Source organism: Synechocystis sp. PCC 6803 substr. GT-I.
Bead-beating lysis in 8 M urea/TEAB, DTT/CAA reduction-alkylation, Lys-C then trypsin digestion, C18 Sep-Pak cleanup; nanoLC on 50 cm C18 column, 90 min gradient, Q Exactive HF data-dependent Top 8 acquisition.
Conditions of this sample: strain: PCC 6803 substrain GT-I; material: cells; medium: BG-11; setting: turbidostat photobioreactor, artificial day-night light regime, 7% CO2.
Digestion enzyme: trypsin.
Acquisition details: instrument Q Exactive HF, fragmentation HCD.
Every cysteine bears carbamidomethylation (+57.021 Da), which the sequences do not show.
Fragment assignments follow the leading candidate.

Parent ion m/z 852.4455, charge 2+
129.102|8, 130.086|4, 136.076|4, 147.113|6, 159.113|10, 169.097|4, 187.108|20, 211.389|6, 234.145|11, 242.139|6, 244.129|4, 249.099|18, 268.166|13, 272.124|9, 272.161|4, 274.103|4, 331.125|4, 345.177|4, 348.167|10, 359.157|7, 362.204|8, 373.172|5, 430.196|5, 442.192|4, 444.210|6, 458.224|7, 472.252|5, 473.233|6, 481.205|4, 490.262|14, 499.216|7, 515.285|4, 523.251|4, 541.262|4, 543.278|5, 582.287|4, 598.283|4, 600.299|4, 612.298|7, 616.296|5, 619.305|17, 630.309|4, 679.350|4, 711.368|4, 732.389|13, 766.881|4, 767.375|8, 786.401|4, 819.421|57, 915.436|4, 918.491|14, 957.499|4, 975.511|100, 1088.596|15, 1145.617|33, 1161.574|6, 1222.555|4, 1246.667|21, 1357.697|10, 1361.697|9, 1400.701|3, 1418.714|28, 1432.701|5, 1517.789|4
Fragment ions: {"129.102": "y1-18", "130.086": "y1-17", "147.113": "y1", "159.113": "a2", "169.097": "b2-18", "187.108": "b2", "234.145": "y2", "244.129": "internal-SVG", "268.166": "b3-18", "272.124": "internal-VGD", "272.161": "internal-TGI", "274.103": "internal-GDT", "331.125": "internal-GDTG", "345.177": "y3-17", "359.157": "internal-SVGD", "362.204": "y3", "373.172": "internal-VGDT", "458.224": "b5", "472.252": "y4-18", "473.233": "y4-17", "490.262": "y4", "541.262": "b6-18", "598.283": "b7-18", "616.296": "b7", "619.305": "y5", "711.368": "b8-18", "732.389": "y6", "786.401": "b9", "819.421": "y7", "918.491": "y8", "957.499": "y9-18", "975.511": "y9", "1088.596": "y10", "1145.617": "y11", "1246.667": "y12", "1361.697": "y13", "1400.701": "y14-18", "1418.714": "y14", "1517.789": "y15"}
Match: VSVGDTGIGVSLEQQSK (confidence 0.99)
Mods: none
Theoretical neutral mass: 1702.8737 Da
Bonds covered: 15 of 16
Protein: Circadian input-output histidine kinase CikA (sll1888, P74115)
Location: 356-372
Organism: Synechocystis sp.
Measured neutral mass: 1702.876 Da
Order not fixed by the main ion series: V1-S2